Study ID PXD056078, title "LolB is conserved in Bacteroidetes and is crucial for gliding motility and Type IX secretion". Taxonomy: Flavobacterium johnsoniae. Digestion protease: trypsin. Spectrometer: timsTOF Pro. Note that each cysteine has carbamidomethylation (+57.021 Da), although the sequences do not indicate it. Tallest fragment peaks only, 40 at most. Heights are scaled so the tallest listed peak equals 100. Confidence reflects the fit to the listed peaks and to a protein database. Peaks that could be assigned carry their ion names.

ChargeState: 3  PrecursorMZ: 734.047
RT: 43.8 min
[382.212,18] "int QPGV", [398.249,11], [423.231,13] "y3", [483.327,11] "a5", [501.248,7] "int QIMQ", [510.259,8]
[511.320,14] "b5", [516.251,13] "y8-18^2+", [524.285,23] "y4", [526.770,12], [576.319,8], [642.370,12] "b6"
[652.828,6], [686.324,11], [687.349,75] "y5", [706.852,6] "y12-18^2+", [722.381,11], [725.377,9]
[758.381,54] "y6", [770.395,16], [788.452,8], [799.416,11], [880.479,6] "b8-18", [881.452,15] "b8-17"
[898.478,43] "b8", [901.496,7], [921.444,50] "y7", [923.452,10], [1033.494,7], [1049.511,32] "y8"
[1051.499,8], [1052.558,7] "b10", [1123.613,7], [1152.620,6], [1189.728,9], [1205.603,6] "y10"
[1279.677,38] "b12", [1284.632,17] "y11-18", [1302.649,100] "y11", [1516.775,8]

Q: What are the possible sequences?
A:
- VIGQIMQQPGVQYAYTTFR (confidence 99%)

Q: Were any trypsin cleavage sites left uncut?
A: Count: 0.